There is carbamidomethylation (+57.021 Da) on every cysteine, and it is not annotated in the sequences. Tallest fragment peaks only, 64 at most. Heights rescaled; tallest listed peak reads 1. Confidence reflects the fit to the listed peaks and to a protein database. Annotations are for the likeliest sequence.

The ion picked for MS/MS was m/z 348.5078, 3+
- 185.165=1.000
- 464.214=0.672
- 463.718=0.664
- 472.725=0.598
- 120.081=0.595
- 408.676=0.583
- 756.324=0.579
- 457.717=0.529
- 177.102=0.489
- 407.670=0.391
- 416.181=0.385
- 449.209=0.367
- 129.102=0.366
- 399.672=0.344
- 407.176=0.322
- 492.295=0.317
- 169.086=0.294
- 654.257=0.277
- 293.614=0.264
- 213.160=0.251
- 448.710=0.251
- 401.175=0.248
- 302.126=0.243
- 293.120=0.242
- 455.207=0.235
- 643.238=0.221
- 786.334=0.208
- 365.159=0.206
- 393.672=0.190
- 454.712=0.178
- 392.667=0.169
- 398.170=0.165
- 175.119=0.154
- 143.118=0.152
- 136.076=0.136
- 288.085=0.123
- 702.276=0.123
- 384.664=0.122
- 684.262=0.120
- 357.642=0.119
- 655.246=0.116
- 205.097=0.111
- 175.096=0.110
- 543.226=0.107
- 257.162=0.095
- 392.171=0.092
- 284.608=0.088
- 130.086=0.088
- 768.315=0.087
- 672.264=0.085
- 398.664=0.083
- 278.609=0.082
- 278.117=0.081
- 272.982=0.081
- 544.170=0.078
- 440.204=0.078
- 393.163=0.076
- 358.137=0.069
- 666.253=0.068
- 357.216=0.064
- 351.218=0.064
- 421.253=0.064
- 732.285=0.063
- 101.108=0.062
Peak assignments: -
Proposed peptide: none found

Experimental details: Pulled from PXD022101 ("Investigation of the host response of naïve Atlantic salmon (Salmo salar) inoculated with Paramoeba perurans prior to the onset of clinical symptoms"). Biological source: Salmo salar. Experimental condition: material: blood serum. The digest was prepared with trypsin. Fragmentation by HCD; spectra measured on Q Exactive.